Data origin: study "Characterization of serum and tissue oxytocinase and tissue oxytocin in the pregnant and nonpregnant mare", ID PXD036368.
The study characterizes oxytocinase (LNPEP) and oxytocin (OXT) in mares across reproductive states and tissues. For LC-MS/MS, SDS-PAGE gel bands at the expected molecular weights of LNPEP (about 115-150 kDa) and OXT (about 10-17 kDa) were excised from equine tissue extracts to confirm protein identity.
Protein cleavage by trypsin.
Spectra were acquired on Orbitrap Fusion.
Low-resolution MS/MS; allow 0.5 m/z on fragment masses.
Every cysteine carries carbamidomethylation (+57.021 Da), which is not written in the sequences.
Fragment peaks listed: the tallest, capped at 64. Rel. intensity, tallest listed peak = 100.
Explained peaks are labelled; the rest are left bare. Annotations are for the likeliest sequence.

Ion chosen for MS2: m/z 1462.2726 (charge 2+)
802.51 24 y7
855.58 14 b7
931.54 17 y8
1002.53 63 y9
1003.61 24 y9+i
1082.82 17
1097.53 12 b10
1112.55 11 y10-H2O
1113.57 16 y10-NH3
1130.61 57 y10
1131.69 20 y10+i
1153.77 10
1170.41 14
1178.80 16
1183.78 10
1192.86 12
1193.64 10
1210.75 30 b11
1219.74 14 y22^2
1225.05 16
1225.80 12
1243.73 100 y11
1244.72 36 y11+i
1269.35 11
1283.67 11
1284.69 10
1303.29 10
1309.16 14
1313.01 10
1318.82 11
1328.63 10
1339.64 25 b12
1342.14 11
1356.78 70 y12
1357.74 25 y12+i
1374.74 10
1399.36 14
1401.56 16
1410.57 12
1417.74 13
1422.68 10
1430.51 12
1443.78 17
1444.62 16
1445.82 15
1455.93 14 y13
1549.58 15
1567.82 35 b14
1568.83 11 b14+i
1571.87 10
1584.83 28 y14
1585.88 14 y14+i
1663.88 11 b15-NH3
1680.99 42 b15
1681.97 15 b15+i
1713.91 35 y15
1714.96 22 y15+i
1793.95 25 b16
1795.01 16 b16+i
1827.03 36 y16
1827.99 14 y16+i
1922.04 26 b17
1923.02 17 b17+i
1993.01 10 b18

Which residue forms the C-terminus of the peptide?
Arginine, symbol R.

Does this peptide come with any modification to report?
None to report.

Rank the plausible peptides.
KLEDQLQGGQIEEVILQAENELSLAR
Assignment confidence: 0.99

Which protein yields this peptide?
NADH dehydrogenase [ubiquinone] 1 alpha subcomplex subunit 5 (K9KEN6), residues 67 to 92.

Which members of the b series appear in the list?
b7, b10, b11, b12, b14, b15, b16, b17 and b18.

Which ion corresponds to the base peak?
Assignment for m/z 1243.73: y11, i.e. the last 11 residues (LQAENELSLAR), charge 1+.